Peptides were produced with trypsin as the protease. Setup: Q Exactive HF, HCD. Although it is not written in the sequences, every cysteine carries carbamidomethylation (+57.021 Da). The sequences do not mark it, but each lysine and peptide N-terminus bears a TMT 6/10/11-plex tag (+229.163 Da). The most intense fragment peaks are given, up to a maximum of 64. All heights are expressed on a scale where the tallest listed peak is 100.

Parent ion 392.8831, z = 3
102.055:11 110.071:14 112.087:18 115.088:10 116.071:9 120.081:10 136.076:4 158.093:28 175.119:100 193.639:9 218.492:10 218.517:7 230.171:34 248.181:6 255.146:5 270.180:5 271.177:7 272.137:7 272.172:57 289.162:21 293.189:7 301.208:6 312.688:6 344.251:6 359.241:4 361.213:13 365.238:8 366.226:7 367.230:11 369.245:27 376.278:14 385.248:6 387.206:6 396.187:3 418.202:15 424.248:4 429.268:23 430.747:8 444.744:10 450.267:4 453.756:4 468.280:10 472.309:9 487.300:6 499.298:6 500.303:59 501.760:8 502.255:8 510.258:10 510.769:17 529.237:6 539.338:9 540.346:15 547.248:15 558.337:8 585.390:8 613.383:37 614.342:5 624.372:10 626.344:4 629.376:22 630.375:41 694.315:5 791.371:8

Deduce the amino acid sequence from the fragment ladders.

The precursor at m/z 392.8831, charge 3+, has a neutral mass of 1175.627 Da.

y ions: C-terminus first, starting mass water plus a proton (19.018):
y1 175.119: +156.101 = R
y2 289.162: +114.043 = N
y3 418.202: +129.040 = E
y4 547.248: +129.046 = E
y5 694.315: +147.067 = F
y6 791.371: +97.056 = P
Taking the last y ion from MH+ leaves 385.26 = R with the terminal +229.16

Match: RPFEENR, calculated mass 1175.625 Da.

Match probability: 0.99
Labelled peaks: 102.055 imm(E); 112.087 imm(R-NH3); 120.081 imm(F); 158.093 y1-NH3; 175.119 y1; 193.639 b1++; 230.171 tag ion; 272.137 y2-NH3; 289.162 y2; 387.206 parent-NH3+++; 396.187 y6++; 418.202 y3; 444.744 b5++; 501.760 b6++; 529.237 y4-H2O; 547.248 y4; 694.315 y5; 791.371 y6